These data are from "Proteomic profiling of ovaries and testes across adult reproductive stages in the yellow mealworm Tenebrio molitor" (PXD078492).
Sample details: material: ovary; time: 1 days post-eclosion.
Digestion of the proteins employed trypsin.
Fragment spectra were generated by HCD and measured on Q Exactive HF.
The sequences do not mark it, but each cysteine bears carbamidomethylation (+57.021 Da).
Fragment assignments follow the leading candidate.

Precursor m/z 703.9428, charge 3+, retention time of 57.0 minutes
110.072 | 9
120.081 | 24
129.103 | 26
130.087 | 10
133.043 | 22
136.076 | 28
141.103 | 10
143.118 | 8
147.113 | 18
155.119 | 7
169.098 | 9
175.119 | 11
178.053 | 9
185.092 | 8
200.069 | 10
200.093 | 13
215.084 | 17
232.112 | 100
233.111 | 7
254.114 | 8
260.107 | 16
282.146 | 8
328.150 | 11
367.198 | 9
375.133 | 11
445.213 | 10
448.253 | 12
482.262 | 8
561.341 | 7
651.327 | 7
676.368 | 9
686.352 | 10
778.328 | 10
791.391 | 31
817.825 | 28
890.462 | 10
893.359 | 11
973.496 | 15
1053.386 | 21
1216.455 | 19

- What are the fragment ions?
  147.113: y1, 367.198: y3, 778.328: y6, 893.359: y7, 1053.386: y8, 1216.455: y9, 817.825: y13 2+, 260.107: b2, 375.133: b3, 129.103: y1-H2O, 130.087: y1-NH3, 133.043: a1, 232.112: a2, 185.092: internal-PS, 110.072: imm. H, 120.081: imm. F, 136.076: imm. Y

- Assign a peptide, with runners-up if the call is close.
  1. CVDTPSSFYCDCNHGYK	secure, 99%

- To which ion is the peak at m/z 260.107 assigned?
  mz=260.107; ion=b2; description=the first 2 residues (CV), charge 1+